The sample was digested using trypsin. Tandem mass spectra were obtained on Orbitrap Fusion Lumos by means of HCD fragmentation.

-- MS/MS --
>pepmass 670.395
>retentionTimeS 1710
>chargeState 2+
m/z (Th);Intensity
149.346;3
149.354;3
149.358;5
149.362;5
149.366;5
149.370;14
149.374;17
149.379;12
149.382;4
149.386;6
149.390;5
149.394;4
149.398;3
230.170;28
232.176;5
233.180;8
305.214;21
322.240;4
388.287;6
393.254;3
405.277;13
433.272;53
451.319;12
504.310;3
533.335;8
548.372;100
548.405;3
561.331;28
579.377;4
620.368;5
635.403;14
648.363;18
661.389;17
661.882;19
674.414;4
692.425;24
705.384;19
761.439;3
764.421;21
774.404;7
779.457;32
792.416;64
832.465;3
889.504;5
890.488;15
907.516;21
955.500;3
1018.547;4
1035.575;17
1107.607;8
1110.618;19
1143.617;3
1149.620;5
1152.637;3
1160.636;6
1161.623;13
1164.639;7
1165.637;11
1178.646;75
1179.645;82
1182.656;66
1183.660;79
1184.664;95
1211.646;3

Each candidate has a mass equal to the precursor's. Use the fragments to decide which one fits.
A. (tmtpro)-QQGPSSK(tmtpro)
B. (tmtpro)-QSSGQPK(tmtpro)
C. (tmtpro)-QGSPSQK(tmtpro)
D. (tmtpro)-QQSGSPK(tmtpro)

(tmtpro)-QQSGSPK(tmtpro) (D).

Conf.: very strong
Peaks accounted for: 451.319 y1, 548.372 y2, 635.403 y3, 692.425 y4, 779.457 y5, 907.516 y6, 433.272 b1, 561.331 b2, 648.363 b3, 705.384 b4, 792.416 b5, 674.414 y4-18, 889.504 y6-18, 890.488 y6-17, 774.404 b5-18, 405.277 a1, 533.335 a2, 620.368 a3, 764.421 a5, 661.389 p-18^2, 661.882 p-17^2, 305.214 tag ion